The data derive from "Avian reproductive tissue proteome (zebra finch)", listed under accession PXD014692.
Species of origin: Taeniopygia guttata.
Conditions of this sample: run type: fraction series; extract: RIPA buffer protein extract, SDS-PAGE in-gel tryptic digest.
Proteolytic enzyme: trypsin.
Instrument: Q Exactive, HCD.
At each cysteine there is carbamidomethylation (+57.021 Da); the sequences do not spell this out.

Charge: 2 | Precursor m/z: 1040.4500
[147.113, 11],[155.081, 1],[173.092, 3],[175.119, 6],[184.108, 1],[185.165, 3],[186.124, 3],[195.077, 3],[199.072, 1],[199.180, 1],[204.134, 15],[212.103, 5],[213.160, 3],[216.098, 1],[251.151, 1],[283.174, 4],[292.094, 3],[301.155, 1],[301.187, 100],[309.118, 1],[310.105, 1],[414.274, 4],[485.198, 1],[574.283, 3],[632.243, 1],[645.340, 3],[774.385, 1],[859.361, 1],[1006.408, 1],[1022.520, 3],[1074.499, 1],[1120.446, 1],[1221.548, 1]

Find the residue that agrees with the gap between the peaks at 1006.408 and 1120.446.
Spacing 114.038 -> asparagine (N), residue mass 114.043.

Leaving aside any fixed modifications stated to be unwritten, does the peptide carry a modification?
Yes, the peptide carries oxidation on M6 and oxidation on M9.

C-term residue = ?
Residue: lysine (K).

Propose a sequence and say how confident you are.
NPDGTM[+15.9949]NLM[+15.9949]NWECAIPGK (99%)

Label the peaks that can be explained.
y1+ at 147.11; internal-PG at 155.08; a2+ at 184.11; y2-H2O+ at 186.12; b2-NH3+ at 195.08; y2+ at 204.13; b2+ at 212.10; y3+ at 301.19; b3-H2O+ at 309.12; b3-NH3+ at 310.11; y4+ at 414.27; b5+ at 485.20; b6+ at 632.24; y6+ at 645.34; y7+ at 774.39; b8+ at 859.36; b9+ at 1006.41; y9+ at 1074.50; b10+ at 1120.45; y10+ at 1221.55

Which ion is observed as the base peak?
Identity of m/z 301.187: y3+ - the last 3 residues (PGK), charge 1+.

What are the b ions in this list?
b2, b5, b6, b8, b9 and b10.

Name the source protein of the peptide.
Putative ubiquitin-conjugating enzyme E2I cluster 2 (B5FZW7), residues 31 to 48; the same sequence is also encoded elsewhere (other genes: 1).